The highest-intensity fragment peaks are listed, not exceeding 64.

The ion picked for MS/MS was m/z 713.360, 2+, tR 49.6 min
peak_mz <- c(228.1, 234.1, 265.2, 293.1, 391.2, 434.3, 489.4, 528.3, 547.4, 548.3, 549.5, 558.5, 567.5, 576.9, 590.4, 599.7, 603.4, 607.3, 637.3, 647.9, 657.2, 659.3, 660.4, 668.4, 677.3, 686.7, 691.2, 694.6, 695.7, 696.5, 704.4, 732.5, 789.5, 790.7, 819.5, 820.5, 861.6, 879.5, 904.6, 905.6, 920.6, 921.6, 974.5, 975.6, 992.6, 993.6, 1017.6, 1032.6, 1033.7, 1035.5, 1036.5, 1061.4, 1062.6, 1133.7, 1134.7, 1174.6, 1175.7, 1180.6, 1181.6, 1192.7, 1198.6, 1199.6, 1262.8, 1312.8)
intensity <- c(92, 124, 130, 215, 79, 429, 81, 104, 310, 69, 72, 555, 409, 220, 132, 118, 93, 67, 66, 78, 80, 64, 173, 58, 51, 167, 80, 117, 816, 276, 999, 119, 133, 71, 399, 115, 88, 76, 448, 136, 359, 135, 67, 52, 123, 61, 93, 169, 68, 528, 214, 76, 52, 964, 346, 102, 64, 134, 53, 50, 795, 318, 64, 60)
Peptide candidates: {"YETQDEILSISK": "99%"}
Modifications: none | Chemical formula: C62H100N14O24 | Theoretical neutral mass: 1424.7035 Da | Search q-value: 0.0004 | Source protein: Alpha-D-xyloside xylohydrolase (SAMN02745229_00985, A0A1M5WB85) | Location: 283-294 | Taxon: Butyrivibrio fibrisolvens
Peaks accounted for: 234.1 = y2, 265.2 = a2, 293.1 = b2, 434.3 = y4, 547.4 = y5, 548.3 = y5 13C, 567.5 = y10^2, 637.3 = b5, 660.4 = y6, 704.4 = parent-H2O^2, 789.5 = y7, 790.7 = y7 13C, 879.5 = b7, 904.6 = y8, 905.6 = y8 13C, 974.5 = b8-H2O, 975.6 = b8-H2O 13C, 992.6 = b8, 993.6 = b8 13C, 1032.6 = y9, 1033.7 = y9 13C, 1061.4 = b9-H2O, 1133.7 = y10, 1134.7 = y10 13C, 1174.6 = b10-H2O, 1175.7 = b10-H2O 13C, 1192.7 = b10

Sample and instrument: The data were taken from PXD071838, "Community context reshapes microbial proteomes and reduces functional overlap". Digest: trypsin. Spectra were acquired by CID fragmentation. Fragment m/z values are accurate only to about 0.5.